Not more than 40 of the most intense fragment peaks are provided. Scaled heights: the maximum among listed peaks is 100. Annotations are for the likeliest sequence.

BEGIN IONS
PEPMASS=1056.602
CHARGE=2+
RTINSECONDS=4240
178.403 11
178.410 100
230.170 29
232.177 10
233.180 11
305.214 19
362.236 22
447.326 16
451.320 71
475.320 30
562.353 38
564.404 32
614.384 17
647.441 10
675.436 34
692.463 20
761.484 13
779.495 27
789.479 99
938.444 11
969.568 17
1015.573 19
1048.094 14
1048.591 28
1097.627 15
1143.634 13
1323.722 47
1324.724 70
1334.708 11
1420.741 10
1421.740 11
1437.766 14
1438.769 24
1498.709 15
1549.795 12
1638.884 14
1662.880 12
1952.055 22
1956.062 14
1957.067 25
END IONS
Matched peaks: 305.214 tag ion, 362.236 b1, 447.326 a2, 451.320 y1, 475.320 b2, 562.353 b3, 564.404 y2, 647.441 a4, 675.436 b4, 692.463 y3, 761.484 y4-H2O, 779.495 y4, 789.479 b5, 969.568 y5, 1015.573 b7, 1048.094 parent-NH3++, 1048.591 parent-NH3++ M+1, 1097.627 y6, 1143.634 b8, 1323.722 y8, 1324.724 y8 M+1, 1420.741 b10, 1421.740 b10 M+1, 1437.766 y9, 1438.769 y9 M+1
Putative peptide: [TMTpro]-GISLNPEQW[Trp->Kynurenin]SQLK[TMTpro] (90%)
PTMs: a TMTpro tag on the N-terminus, oxidation to kynurenine on W9 and a TMTpro tag on K13 | Formula: C82[13C]14H156N20[15N]4O28 | Calculated monoisotopic mass: 2111.1872 Da | Intensity explained: 70% | Backbone bonds with an ion: 11 of 12 | Organism: Homo sapiens | Observed mass: 2111.189 Da

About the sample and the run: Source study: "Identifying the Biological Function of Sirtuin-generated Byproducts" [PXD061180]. Sampled organism(s): Homo sapiens. The sample: strain: HCT116; material: cell lysate; extract: soluble fraction after 48-58 °C heat gradient; multiplexed treatments: water control, O-acetyl-ADP-ribose, ADP-ribose, nicotinamide, NAD, AMP (1 mM each). Protein cleavage by trypsin. Instrument: Orbitrap Fusion Lumos (fragmentation by HCD).